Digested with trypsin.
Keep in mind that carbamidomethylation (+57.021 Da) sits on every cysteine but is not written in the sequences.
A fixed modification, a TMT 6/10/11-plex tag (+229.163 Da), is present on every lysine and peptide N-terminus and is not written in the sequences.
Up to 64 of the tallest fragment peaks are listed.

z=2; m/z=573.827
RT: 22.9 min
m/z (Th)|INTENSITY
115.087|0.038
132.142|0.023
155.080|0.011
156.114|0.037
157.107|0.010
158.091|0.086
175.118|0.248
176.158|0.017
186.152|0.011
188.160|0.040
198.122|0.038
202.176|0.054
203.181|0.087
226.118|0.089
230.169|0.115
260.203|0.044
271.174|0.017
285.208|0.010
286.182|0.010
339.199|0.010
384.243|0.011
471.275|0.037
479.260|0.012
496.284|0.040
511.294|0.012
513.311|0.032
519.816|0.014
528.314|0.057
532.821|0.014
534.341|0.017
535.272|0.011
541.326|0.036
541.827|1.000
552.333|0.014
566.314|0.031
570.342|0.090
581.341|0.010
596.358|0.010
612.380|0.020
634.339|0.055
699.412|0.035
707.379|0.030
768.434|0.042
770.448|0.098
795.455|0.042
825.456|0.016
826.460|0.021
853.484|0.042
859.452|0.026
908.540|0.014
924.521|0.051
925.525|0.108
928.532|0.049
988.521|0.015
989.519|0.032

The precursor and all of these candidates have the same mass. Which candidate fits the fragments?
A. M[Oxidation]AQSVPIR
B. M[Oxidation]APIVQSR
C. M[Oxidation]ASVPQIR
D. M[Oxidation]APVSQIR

Best fit: C

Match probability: 99%
Fragment matches: 157.107 is y1-H2O+ | 158.091 is y1-NH3+ | 175.118 is y1+ | 230.169 is cleaved tag | 271.174 is y2-NH3+ | 339.199 is internal PQI | 384.243 is b2-CH4SO+ | 471.275 is b3-CH4SO+ | 496.284 is y4-NH3+ | 513.311 is y4+ | 535.272 is b3+ | 541.827 is parent-CH4SO++ | 570.342 is b4-CH4SO+ | 612.380 is y5+ | 634.339 is b4+ | 699.412 is y6+ | 770.448 is y7+ | 795.455 is b6-CH4SO+ | 859.452 is b6+ | 908.540 is b7-CH4SO+